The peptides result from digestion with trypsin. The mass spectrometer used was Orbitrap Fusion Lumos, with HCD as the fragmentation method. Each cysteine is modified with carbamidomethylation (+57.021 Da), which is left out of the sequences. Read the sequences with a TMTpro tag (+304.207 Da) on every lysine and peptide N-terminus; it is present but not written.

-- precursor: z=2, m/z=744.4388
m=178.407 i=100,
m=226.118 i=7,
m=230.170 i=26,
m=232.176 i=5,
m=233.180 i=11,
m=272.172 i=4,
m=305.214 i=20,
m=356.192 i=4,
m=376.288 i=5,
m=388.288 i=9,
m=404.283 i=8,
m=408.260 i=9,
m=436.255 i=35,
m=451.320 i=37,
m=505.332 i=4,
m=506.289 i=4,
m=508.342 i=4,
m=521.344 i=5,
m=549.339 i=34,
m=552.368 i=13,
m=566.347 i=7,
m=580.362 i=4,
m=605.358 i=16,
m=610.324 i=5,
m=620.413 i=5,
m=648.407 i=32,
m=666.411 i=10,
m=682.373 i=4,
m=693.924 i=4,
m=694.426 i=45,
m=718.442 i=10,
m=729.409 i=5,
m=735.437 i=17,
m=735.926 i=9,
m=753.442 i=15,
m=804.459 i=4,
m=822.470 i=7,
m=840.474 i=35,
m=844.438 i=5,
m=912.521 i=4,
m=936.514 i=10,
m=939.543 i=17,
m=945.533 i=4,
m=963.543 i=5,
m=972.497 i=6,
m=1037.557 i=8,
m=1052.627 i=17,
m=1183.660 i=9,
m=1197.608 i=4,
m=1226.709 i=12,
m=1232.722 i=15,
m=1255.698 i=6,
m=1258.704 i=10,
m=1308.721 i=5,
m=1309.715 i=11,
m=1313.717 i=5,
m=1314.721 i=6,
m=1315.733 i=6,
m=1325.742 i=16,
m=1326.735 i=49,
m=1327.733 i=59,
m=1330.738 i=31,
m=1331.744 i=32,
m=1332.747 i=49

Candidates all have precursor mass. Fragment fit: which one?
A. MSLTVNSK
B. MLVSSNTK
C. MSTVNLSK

Selected: B, MLVSSNTK.

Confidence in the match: very strong
Explained peaks:
451.320: y1+
552.368: y2+
666.411: y3+
753.442: y4+
840.474: y5+
939.543: y6+
1052.627: y7+
436.255: b1+
549.339: b2+
648.407: b3+
735.437: b4+
822.470: b5+
936.514: b6+
1037.557: b7+
804.459: b5-H2O+
408.260: a1+
521.344: a2+
620.413: a3+
735.926: prec-NH3++
305.214: cleaved tag